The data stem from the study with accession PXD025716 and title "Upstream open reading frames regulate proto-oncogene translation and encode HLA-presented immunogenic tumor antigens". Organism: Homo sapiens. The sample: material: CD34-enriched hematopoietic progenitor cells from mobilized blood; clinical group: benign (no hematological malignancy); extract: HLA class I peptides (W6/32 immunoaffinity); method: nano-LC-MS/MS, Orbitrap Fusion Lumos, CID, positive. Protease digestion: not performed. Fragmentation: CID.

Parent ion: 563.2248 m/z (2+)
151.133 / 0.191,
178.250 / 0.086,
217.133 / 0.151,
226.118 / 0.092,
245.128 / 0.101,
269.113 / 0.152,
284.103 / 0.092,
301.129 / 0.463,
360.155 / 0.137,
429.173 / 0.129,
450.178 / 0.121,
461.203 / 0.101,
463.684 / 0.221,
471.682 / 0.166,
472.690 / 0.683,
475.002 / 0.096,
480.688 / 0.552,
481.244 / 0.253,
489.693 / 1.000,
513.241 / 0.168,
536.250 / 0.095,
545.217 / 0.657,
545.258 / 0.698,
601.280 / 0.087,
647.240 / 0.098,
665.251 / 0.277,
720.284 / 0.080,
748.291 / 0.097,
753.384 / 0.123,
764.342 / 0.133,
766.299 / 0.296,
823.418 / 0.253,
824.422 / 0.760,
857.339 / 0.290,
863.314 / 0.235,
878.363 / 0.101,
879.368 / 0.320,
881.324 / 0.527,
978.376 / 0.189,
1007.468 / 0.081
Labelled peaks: y_2 (269.113); y_6 (665.251); y_7 (766.299); y_8 (881.324); y_9 (978.376); y_9 2+ (489.693); b_2 (245.128); b_3 (360.155); b_4 (461.203); b_7 (720.284); b_8 (857.339); b_8 2+ (429.173); b_9 2+ (472.690); y_6-H2O (647.240); y_7-H2O (748.291); y_8-H2O (863.314); y_9-H2O 2+ (480.688); b_9-H2O 2+ (463.684); a_2 (217.133)
Likeliest peptide: FPDTGSDHSY
Probability: 90%
Mods: none
Calculated mass: 1124.4411 Da
Share of listed intensity explained: 51%
Backbone bonds with an ion: 7 of 9
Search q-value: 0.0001
Neutral mass: 1124.435 Da
Order not shown by the fragments: G5-D7